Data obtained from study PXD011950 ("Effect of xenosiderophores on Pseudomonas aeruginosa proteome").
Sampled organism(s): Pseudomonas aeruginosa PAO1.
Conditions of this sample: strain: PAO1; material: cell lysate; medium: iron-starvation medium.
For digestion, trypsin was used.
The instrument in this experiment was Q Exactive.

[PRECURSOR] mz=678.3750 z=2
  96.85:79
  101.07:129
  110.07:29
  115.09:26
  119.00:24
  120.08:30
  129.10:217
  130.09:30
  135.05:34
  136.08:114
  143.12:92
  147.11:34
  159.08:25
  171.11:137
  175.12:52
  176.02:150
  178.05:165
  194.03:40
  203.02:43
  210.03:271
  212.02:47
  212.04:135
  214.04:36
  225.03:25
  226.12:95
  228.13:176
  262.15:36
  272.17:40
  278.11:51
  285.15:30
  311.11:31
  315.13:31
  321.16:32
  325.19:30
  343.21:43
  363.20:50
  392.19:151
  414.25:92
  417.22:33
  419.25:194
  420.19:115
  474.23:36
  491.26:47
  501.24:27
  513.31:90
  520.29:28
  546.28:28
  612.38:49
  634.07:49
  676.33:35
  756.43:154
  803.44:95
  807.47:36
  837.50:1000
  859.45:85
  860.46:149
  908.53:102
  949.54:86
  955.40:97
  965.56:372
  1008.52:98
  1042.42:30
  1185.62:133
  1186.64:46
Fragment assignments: 175.12 [y1 +R], 272.17 [y2 +P], 343.21 [y3 +A], 414.25 [y4 +A], 513.31 [y5 +V], 612.38 [y6 +V], 837.50 [y8 +PQ], 419.25 [y8 2+], 908.53 [y9 +A], 965.56 [y10 +G], 171.11 [b2 +VA], 228.13 [b3 +G], 501.24 [b6-H2O], 143.12 [a2], 226.12 [PQ internal], 278.11 [GYG internal], 325.19 [PQV internal], 101.07 [imm(Q)], 136.08 [imm(Y)]
Peptide call: VAGYGAPQVVAAPR
Estimated probability: 99%
Modifications: none; Chemical formula: C61H98N18O17; Monoisotopic mass: 1354.7357 Da; Error: -0.2 ppm; Matched intensity: 48%; Cleavages seen: 11 of 13; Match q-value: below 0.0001; Protein: Alkaline protease secretion ATP-binding protein AprD (aprD, Q03024); Taxon: Pseudomonas aeruginosa; Measured neutral mass: 1354.735 Da; Residues the ladder does not order: V1-A2, P7-Q8